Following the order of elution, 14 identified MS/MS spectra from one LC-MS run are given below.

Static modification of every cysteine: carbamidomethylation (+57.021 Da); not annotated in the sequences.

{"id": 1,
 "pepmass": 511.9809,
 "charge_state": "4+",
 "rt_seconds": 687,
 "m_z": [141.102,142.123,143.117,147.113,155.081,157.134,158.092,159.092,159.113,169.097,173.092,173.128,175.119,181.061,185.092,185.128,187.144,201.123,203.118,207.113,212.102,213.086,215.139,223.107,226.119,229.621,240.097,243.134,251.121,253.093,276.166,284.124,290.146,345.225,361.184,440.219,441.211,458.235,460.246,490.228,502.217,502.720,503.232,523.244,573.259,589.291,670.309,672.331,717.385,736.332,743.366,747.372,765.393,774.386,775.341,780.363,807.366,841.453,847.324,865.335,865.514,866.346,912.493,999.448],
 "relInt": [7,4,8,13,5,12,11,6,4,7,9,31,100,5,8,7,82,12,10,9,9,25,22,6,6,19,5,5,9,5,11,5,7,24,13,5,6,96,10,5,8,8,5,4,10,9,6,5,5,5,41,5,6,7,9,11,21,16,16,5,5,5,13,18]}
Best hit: TVDHM[+15.9949]KDEAANFPDPADR
Certainty: strong
Theoretical neutral mass: 2043.8956 Da; Backbone bonds with an ion: 7 of 17; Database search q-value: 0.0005; Observed mass: 2043.894 Da
Fragment ions: 158.092 y1-17, 173.128 a2, 175.119 y1, 201.123 b2, 229.621 y4^2, 284.124 DPA internal, 290.146 y2, 361.184 y3, 440.219 y4-18, 441.211 y4-17, 458.235 y4, 573.259 y5, 670.309 y6

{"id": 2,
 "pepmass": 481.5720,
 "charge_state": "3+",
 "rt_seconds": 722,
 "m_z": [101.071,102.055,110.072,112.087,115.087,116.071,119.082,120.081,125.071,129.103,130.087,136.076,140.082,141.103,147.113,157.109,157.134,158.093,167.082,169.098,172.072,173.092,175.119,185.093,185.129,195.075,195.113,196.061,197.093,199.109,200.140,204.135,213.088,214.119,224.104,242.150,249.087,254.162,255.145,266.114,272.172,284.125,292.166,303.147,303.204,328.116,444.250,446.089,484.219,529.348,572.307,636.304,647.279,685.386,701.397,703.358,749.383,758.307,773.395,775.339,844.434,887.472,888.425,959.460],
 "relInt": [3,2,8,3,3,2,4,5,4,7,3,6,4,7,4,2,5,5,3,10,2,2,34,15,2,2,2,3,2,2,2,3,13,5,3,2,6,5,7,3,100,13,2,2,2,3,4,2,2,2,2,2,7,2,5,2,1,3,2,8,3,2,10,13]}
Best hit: DPALQYRPDDPR
Certainty: strong
Theoretical neutral mass: 1441.6950 Da; Backbone bonds with an ion: 5 of 11; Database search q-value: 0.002; Observed mass: 1441.694 Da
Fragment ions: 101.071 immonium Q, 112.087 immonium R-17, 136.076 immonium Y, 141.103 PA-28 internal, 157.109 y1-18, 157.134 AL-28 internal, 158.093 y1-17, 169.098 PA internal, 175.119 y1, 185.093 a2, 185.129 AL internal, 195.075 b2-18, 213.088 b2, 242.150 LQ internal, 254.162 y2-18, 255.145 y2-17, 266.114 b3-18, 272.172 y2, 284.125 b3, 328.116 PDD internal, 484.219 y4-18, 844.434 b7

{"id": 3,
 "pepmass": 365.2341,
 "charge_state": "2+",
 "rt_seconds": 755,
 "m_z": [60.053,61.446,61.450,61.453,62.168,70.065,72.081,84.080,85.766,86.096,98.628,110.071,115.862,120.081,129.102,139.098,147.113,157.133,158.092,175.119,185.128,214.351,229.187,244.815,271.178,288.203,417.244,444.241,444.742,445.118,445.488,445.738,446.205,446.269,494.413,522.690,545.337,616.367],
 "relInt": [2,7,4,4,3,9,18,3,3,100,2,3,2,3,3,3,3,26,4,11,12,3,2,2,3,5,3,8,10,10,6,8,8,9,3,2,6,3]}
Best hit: IAVSAIR
Certainty: strong
Theoretical neutral mass: 728.4545 Da; Backbone bonds with an ion: 5 of 6; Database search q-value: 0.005; Observed mass: 728.454 Da
Fragment ions: 72.081 immonium V, 86.096 immonium L/I, 157.133 a2, 158.092 y1-17, 175.119 y1, 185.128 b2, 271.178 y2-17, 288.203 y2, 446.269 y4, 545.337 y5, 616.367 y6

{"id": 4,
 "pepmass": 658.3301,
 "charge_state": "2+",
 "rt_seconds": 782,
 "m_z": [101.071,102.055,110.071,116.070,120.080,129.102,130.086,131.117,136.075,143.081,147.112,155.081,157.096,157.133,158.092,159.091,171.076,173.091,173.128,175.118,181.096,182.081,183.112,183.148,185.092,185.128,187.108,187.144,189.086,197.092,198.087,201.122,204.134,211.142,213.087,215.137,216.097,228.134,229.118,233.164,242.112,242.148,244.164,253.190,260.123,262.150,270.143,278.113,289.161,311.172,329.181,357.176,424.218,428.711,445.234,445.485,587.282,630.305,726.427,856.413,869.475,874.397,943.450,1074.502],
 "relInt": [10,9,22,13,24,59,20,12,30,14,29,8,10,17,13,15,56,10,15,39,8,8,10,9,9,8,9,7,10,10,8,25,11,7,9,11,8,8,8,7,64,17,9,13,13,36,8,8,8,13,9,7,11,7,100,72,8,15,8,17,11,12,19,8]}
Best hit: STAISPTAYNYK
Certainty: very strong
Theoretical neutral mass: 1314.6456 Da; Backbone bonds with an ion: 7 of 11; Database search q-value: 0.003; Observed mass: 1314.646 Da
Fragment ions: 129.102 y1-18, 130.086 y1-17, 136.075 immonium Y, 147.112 y1, 171.076 b2-18, 189.086 b2, 242.112 b3-18, 260.123 b3, 270.143 PTA internal, 357.176 SPTA internal, 424.218 y3, 428.711 y7^2, 587.282 y4, 856.413 y7, 943.450 y8

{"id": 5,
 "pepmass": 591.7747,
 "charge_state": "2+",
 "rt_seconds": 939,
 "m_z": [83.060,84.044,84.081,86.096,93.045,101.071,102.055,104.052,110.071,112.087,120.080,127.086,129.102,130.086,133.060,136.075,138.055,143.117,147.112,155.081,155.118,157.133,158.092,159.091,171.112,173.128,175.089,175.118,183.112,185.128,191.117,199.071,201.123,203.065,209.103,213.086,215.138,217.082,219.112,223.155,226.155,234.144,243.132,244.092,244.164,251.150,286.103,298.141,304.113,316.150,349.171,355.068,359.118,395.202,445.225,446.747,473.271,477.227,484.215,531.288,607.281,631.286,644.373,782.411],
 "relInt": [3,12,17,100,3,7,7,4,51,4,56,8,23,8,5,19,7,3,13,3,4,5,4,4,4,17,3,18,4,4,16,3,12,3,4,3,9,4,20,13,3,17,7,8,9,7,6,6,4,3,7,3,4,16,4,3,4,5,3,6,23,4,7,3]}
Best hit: FALEDPDYGR
Certainty: strong
Theoretical neutral mass: 1181.5353 Da; Backbone bonds with an ion: 4 of 9; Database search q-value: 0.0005; Observed mass: 1181.535 Da
Fragment ions: 84.044 immonium E-18, 86.096 immonium L/I, 102.055 immonium E, 112.087 immonium R-17, 120.080 immonium F, 136.075 immonium Y, 157.133 AL-28 internal, 158.092 y1-17, 175.118 y1, 185.128 AL internal, 191.117 a2, 213.086 DP internal, 215.138 LE-28 internal, 219.112 b2, 243.132 LE internal, 395.202 y3, 607.281 y5

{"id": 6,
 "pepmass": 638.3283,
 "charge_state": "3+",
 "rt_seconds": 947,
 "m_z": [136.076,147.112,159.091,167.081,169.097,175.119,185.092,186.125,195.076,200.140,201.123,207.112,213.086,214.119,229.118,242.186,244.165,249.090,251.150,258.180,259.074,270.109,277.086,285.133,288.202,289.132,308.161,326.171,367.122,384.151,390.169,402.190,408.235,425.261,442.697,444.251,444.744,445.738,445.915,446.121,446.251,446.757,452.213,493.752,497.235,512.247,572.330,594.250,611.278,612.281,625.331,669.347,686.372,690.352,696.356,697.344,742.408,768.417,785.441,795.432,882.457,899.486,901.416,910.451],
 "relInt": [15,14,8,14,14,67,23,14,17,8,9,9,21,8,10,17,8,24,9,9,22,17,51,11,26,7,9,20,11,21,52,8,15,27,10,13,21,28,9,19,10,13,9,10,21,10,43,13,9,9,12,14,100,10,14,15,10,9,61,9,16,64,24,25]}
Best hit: M[+15.9949]ELKPGDNLNVNFHLR
Certainty: very strong
Theoretical neutral mass: 1911.9625 Da; Backbone bonds with an ion: 11 of 15; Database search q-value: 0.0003; Observed mass: 1911.963 Da
Fragment ions: 175.119 y1, 186.125 NV-28 internal, 213.086 b2-64, 214.119 NV internal, 242.186 LK internal, 249.090 a2, 251.150 HL internal, 259.074 b2-18, 270.109 PGD internal, 277.086 b2, 285.133 FH internal, 288.202 y2, 308.161 b5^2, 326.171 b3-64, 384.151 PGDN internal, 390.169 b3, 408.235 y3-17, 425.261 y3, 442.697 b8-17^2, 497.235 PGDNL internal, 572.330 y4, 611.278 PGDNLN internal, 669.347 y5-17, 686.372 y5, 768.417 y6-17, 785.441 y6, 882.457 y7-17, 899.486 y7, 901.416 b8

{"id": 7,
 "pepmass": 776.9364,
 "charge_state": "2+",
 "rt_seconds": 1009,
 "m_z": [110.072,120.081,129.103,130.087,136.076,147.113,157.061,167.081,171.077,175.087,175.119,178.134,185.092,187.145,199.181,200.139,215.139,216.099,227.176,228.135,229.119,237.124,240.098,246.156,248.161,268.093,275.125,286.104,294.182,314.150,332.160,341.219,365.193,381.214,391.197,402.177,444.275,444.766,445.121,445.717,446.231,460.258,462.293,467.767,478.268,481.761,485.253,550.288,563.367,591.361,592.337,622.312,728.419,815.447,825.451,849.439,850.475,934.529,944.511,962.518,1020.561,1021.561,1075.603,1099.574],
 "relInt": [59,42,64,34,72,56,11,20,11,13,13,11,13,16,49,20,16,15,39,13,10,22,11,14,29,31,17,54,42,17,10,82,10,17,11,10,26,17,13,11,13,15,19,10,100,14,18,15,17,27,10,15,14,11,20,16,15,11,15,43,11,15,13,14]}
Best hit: IINIHHSFLPSFK
Certainty: very strong
Theoretical neutral mass: 1551.8562 Da; Backbone bonds with an ion: 11 of 12; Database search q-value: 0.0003; Observed mass: 1551.858 Da
Fragment ions: 110.072 immonium H, 120.081 immonium F, 129.103 y1-18, 130.087 y1-17, 147.113 y1, 167.081 PS-18 internal, 185.092 PS internal, 199.181 a2, 200.139 IN-28 internal, 227.176 b2, 228.135 IN internal, 275.125 HH internal, 294.182 y2, 314.150 PSF-18 internal, 332.160 PSF internal, 341.219 b3, 365.193 NIH internal, 381.214 y3, 460.258 y4-18, 478.268 y4, 481.761 b8^2, 485.253 HSFL internal, 550.288 y9^2, 563.367 a5, 591.361 b5, 728.419 b6, 815.447 b7, 825.451 y7, 934.529 a8, 944.511 b8-18, 962.518 b8, 1075.603 b9, 1099.574 y9

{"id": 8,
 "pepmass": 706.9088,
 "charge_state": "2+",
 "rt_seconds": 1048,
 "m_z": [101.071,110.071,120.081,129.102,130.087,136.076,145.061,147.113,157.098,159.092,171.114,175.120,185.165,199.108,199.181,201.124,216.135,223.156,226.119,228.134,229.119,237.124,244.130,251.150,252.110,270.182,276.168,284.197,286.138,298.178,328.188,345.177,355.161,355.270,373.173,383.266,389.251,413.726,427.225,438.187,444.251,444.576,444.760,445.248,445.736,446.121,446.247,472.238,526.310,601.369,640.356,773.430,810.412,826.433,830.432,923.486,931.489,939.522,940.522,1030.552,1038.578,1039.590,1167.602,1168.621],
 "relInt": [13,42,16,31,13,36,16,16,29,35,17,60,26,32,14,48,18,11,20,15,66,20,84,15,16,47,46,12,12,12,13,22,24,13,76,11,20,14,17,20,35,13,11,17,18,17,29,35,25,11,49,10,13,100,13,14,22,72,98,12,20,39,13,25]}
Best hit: VGIIVTGGNVDLQK
Certainty: strong
Theoretical neutral mass: 1411.8035 Da; Backbone bonds with an ion: 6 of 13; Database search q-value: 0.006; Observed mass: 1411.803 Da
Fragment ions: 101.071 immonium Q, 129.102 a2, 130.087 y1-17, 147.113 y1, 157.098 b2, 270.182 b3, 355.270 a4, 383.266 b4, 830.432 y8, 931.489 y9, 1030.552 y10
Probable second peptide in the scan: SGVEVIWNHITR, 2+, precursor 705.88. Ions: 145.061 b2, 175.120 y1, 244.130 b3, 276.168 y2, 373.173 b4, 389.251 y3, 472.238 b5, 526.310 y4, 640.356 y5, 826.433 y6, 939.522 y7

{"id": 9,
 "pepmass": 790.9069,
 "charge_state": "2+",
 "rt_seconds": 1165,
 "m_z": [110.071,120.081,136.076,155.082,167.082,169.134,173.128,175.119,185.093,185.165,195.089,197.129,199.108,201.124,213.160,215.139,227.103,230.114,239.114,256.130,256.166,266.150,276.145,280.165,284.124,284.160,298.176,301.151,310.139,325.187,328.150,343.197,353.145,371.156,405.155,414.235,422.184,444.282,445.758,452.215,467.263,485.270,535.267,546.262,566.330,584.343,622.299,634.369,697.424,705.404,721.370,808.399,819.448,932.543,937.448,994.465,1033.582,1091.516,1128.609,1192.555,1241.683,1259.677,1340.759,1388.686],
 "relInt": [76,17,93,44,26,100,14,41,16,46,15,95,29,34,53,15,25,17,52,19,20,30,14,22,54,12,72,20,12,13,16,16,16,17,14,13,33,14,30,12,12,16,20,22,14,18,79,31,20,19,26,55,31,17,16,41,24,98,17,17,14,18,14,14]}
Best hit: GTYPETLNAGIAAFR
Certainty: very strong
Theoretical neutral mass: 1579.7995 Da; Backbone bonds with an ion: 6 of 14; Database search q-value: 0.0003; Observed mass: 1579.799 Da
Fragment ions: 120.081 immonium F, 136.076 immonium Y, 175.119 y1, 634.369 y6, 705.404 y7, 819.448 y8, 1033.582 y10, 1259.677 y12, 1388.686 b14-18

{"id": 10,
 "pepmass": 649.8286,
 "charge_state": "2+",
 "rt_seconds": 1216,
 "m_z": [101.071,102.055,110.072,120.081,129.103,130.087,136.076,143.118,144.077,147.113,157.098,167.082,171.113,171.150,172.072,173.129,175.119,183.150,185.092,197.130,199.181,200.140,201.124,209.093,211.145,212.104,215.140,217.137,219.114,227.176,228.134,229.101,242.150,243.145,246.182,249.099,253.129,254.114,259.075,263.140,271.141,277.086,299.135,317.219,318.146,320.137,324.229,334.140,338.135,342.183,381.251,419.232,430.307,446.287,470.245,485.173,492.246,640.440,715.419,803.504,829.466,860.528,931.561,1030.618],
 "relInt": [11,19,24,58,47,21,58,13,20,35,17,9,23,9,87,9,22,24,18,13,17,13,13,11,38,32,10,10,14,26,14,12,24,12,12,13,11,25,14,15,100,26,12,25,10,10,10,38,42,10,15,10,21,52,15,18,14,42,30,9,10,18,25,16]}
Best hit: [-17.0265]-QPEM[+15.9949]VPMLQVK
Certainty: strong
Theoretical neutral mass: 1297.6410 Da; Backbone bonds with an ion: 6 of 10; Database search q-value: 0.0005; Observed mass: 1297.643 Da
Fragment ions: 101.071 immonium Q, 102.055 immonium E, 129.103 y1-18, 130.087 y1-17, 147.113 y1, 209.093 b2, 246.182 y2, 338.135 b3, 485.173 b4, 715.419 y6

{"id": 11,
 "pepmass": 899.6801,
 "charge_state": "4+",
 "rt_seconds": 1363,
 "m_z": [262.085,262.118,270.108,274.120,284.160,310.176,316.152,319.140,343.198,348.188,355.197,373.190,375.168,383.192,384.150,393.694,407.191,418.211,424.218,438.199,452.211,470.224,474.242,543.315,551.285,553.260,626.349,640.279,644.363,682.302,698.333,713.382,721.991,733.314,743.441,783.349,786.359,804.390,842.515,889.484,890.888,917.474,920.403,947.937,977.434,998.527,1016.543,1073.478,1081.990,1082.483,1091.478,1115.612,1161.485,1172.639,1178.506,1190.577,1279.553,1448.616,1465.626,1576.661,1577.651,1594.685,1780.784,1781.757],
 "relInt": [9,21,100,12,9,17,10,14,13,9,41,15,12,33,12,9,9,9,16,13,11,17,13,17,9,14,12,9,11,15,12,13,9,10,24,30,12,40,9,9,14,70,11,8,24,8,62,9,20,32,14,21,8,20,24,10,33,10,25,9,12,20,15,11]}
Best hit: KDVSLTCLVVGFNPGDISVEWTSNGHTEENYK
Certainty: very strong
Theoretical neutral mass: 3594.6937 Da; Backbone bonds with an ion: 22 of 31; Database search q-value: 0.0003; Observed mass: 3594.691 Da
Fragment ions: 262.085 TC internal, 262.118 FN internal, 270.108 PGD internal, 274.120 CL internal, 310.176 y2, 316.152 DIS internal, 319.140 GFN internal, 343.198 b3, 373.190 CLV internal, 375.168 LTC internal, 383.192 PGDI internal, 384.150 NPGD internal, 393.694 b7-18^2, 407.191 y3-17, 418.211 VGFN internal, 424.218 y3, 470.224 PGDIS internal, 543.315 b5, 553.260 y4, 626.349 b6-18, 640.279 y11^2, 644.363 b6, 682.302 y5, 733.314 y12^2, 783.349 y6, 804.390 b7, 889.484 a8, 890.888 y15^2, 917.474 b8, 920.403 y7, 977.434 y8, 998.527 b9-18, 1016.543 b9, 1073.478 y9-18, 1081.990 y19^2, 1082.483 y19^2 isotope, 1091.478 y9, 1115.612 b10, 1161.485 y10-17, 1172.639 b11, 1178.506 y10, 1279.553 y11, 1448.616 y12-17, 1465.626 y12, 1576.661 y13-18, 1577.651 y13-17, 1594.685 y13, 1780.784 y15

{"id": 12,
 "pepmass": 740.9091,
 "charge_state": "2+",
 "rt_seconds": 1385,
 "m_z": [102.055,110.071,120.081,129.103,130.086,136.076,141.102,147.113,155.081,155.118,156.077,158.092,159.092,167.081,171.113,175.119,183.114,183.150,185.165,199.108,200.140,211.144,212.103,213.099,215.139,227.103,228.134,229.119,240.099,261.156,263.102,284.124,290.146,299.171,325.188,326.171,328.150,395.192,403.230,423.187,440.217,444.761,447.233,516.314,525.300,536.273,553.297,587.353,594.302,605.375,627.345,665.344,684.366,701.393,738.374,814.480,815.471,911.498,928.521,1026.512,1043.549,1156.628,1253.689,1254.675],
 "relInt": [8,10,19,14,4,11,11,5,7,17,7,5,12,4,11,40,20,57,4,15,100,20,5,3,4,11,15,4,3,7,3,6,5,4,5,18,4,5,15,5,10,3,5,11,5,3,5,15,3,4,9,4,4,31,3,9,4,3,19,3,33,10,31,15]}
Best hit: NIPLDNLNAILDR
Certainty: very strong
Theoretical neutral mass: 1479.8045 Da; Backbone bonds with an ion: 11 of 12; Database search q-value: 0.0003; Observed mass: 1479.804 Da
Fragment ions: 158.092 y1-17, 175.119 y1, 183.150 IP-28 internal, 200.140 a2, 211.144 IP internal, 228.134 b2, 229.119 LD internal, 290.146 y2, 299.171 LNA internal, 325.188 b3, 326.171 PLD internal, 403.230 y3, 440.217 PLDN internal, 516.314 y4, 525.300 a5, 536.273 b5-17, 553.297 b5, 587.353 y5, 627.345 y11^2, 684.366 y6-17, 701.393 y6, 814.480 y7, 911.498 y8-17, 928.521 y8, 1043.549 y9, 1156.628 y10, 1253.689 y11

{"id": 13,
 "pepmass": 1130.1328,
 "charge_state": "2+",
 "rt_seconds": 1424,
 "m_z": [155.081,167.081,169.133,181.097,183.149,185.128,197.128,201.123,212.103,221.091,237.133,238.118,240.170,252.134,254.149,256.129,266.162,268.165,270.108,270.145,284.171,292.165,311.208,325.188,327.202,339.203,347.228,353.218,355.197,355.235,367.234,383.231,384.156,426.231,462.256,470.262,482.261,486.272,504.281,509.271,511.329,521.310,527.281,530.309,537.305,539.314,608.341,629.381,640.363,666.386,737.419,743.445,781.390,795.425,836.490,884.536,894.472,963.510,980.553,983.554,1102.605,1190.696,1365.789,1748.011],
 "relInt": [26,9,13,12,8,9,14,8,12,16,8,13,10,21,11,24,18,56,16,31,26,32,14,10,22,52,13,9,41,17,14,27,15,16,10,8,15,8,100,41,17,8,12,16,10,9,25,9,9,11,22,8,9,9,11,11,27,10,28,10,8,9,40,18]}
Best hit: YGYKPTAIPVAVDALAVFVHK
Certainty: strong
Theoretical neutral mass: 2258.2463 Da; Backbone bonds with an ion: 9 of 20; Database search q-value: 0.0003; Observed mass: 2258.251 Da
Fragment ions: 221.091 b2, 266.162 y2-18, 284.171 y2, 384.156 b3, 530.309 y4, 629.381 y5, 781.390 b7, 884.536 y8, 894.472 b8, 1365.789 y13, 1748.011 y17

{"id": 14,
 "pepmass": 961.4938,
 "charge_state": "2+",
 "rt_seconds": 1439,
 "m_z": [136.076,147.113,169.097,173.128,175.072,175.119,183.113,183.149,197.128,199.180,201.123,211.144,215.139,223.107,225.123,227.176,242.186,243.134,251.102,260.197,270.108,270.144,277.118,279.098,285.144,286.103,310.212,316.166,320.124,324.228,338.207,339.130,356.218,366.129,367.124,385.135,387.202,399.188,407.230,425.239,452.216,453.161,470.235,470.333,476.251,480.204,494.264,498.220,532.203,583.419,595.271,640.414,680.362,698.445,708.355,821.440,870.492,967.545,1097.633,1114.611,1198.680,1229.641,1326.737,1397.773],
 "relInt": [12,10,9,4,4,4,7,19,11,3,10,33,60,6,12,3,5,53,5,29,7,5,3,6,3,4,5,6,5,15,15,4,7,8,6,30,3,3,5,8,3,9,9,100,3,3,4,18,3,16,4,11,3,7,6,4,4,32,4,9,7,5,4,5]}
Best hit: ELLSSYDFPGDDIPIIK
Certainty: very strong
Theoretical neutral mass: 1920.9721 Da; Backbone bonds with an ion: 11 of 16; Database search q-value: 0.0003; Observed mass: 1920.973 Da
Fragment ions: 136.076 immonium Y, 147.113 y1, 173.128 LS-28 internal, 175.072 SS internal, 183.113 LS-18 internal, 183.149 IP-28 internal, 199.180 LL-28 internal, 201.123 LS internal, 211.144 IP internal, 215.139 a2, 223.107 SY-28 internal, 225.123 b2-18, 227.176 LL internal, 242.186 y2-18, 243.134 b2, 251.102 SY internal, 260.197 y2, 270.108 PGD internal, 279.098 YD internal, 324.228 IPI internal, 338.207 b3-18, 356.218 b3, 366.129 SYD internal, 385.135 PGDD internal, 425.239 b4-18, 453.161 SSYD internal, 470.333 y4, 498.220 PGDDI internal, 583.419 y5, 595.271 PGDDIP internal, 698.445 y6, 870.492 y8, 967.545 y9, 1114.611 y10, 1229.641 y11

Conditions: Cleaved with trypsin. Acquired on Q Exactive with HCD.